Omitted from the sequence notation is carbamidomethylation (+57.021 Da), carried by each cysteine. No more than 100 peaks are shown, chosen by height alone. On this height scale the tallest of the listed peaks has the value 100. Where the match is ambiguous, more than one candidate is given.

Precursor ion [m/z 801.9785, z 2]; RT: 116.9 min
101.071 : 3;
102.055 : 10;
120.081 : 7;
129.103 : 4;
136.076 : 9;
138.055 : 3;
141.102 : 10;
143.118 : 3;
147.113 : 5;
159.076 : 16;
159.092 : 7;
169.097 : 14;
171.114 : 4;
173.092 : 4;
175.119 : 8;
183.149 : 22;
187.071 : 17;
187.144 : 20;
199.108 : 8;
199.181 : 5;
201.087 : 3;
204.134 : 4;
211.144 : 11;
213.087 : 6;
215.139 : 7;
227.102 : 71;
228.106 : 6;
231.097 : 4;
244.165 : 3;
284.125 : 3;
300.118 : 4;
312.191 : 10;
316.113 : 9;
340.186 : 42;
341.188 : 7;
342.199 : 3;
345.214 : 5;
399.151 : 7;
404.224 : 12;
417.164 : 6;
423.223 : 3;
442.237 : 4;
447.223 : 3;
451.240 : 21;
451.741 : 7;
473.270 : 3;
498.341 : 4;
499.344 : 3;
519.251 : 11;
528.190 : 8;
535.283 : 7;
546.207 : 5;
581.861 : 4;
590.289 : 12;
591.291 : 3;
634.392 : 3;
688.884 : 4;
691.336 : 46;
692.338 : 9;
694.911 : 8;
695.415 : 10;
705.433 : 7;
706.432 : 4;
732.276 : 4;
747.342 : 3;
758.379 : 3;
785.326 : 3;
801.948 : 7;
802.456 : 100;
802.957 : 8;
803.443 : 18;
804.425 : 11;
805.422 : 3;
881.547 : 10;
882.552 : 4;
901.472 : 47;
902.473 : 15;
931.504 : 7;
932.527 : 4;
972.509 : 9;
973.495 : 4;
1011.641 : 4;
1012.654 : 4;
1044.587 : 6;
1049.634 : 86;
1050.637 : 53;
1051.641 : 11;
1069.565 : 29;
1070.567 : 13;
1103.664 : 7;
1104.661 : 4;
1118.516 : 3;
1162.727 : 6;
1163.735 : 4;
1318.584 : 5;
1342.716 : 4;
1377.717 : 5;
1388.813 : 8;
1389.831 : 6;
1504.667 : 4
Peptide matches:
1. TIPEIPAPLALAAPTK - 99%
PTMs: none; Elemental formula: C75H127N17O21; Calculated monoisotopic mass: 1601.9392 Da; Share of listed intensity explained: 28%; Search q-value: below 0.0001; Precursor neutral mass: 1601.942 Da; Stretches of unproven order: T1-I2, P6-A7, P8-A13, P14-T15
Fragment ions:
- 147.113: y1
- 345.214: y3
- 881.547: y9
- 1049.634: y11
- 1162.727: y12
- 581.861: y12^2
- 1388.813: y14
- 694.911: y14^2
- 215.139: b2
- 312.191: b3
- 129.103: y1-18
- 423.223: b4-18
- 187.144: a2
- 340.186: int. IPE
- 102.055: Imm-E
- 341.188: int. IPE 13C
- 695.415: y14^2 13C
- 882.552: y9 13C
- 1050.637: y11 13C
- 1051.641: y11 13C2
- 1163.735: y12 13C

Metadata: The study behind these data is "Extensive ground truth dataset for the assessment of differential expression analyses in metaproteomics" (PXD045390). Protease used: trypsin. For these measurements the instrument was Orbitrap Exploris 480 and fragmentation was done by HCD.